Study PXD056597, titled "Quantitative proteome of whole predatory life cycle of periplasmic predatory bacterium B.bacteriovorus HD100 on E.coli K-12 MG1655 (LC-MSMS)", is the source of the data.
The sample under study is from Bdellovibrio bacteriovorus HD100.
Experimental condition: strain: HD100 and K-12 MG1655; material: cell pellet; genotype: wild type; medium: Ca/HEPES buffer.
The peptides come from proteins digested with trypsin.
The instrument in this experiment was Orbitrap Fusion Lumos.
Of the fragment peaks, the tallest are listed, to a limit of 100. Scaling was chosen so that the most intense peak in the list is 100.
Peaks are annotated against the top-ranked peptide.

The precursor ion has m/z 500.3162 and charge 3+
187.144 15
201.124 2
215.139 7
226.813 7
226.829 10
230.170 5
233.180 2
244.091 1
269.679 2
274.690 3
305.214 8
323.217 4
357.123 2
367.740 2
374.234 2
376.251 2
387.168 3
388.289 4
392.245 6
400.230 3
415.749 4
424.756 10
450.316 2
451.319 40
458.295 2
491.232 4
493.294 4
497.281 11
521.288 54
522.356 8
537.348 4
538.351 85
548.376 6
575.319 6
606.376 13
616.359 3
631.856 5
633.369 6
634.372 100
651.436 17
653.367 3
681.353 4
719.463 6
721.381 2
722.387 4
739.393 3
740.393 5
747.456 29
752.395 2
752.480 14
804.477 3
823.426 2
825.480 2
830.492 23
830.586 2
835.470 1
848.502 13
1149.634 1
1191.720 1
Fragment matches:
451.32: y1 +K[TMTpro]
538.35: y2 +S
269.68: y2++
651.44: y3 +L
752.48: y4 +T
392.25: b1 +[TMTpro]-S
521.29: b2 +E
634.37: b3 +L
747.46: b4 +I
848.50: b5 +T
367.74: y4-H2O++
616.36: b3-H2O
830.49: b5-H2O
493.29: a2
606.38: a3
719.46: a4
187.14: internal-IT-CO
201.12: internal-LS
215.14: internal-IT
305.21: tag ion
Ranking: {"[TMTpro]-SELITLSK[TMTpro]": "secure, 99%"}
Modified residues: a TMTpro tag on the N-terminus and a TMTpro tag on K8 | Calculated monoisotopic mass: 1497.9263 Da | Precursor mass error: +0.3 ppm | Explained intensity: 74% | Bonds covered: 7 of 7 | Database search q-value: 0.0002 | Protein: 1,4-dihydroxy-2-naphthoate octaprenyltransferase (menA, Q6MQB8) | Protein positions: 2-9 | Taxon: Bdellovibrio bacteriovorus | Precursor neutral mass: 1497.927 Da | Order not shown by the fragments: none